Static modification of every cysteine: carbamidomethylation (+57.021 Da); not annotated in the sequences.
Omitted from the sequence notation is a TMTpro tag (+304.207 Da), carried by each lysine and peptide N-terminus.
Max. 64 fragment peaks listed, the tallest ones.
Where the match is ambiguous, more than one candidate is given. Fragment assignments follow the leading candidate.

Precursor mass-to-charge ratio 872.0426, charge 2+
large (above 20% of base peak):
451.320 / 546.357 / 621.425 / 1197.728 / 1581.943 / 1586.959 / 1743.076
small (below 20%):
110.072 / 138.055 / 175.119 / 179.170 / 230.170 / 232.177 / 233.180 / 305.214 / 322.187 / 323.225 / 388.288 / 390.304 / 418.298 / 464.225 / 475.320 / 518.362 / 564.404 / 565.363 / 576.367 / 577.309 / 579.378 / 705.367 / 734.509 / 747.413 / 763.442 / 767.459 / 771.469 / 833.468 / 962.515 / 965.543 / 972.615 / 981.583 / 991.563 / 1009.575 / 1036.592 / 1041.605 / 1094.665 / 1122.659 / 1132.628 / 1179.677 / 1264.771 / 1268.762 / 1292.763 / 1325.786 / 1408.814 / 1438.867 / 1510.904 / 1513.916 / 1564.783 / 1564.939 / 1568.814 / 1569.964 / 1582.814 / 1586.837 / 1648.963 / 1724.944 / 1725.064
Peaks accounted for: [(451.320, "y1"), (564.404, "y2"), (621.425, "y3"), (734.509, "y4"), (972.615, "y6"), (1197.728, "y8"), (1268.762, "y9"), (1325.786, "y10"), (418.298, "b1"), (475.320, "b2"), (546.357, "b3"), (771.469, "b5"), (1009.575, "b7"), (1122.659, "b8"), (1179.677, "b9"), (1292.763, "b10"), (991.563, "b7-H2O"), (390.304, "a1"), (518.362, "a3"), (981.583, "a7"), (1094.665, "a8"), (1264.771, "a10"), (1743.076, "precursor"), (464.225, "internal PQTH"), (577.309, "internal PQTHL"), (110.072, "immonium H"), (305.214, "tag ion")]
Suggested sequence: LGAPQTHLGLK - almost certain, 99%
Calculated monoisotopic mass: 1742.0700 Da
Precursor mass error: +0.4 ppm
Intensity explained: 64%
Bonds covered: 8 of 10
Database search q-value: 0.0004
Precursor neutral mass: 1742.071 Da
Order not shown by the fragments: P4-Q5, T6-H7

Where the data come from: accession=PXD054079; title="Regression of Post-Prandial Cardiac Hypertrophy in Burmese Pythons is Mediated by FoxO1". The biological material was derived from Python bivittatus. The peptides come from proteins digested with trypsin. Mass spectrometer: Q Exactive HF-X. These are deconvoluted peaks, so an ion of higher charge, the precursor included, can appear at its 1+ m/z.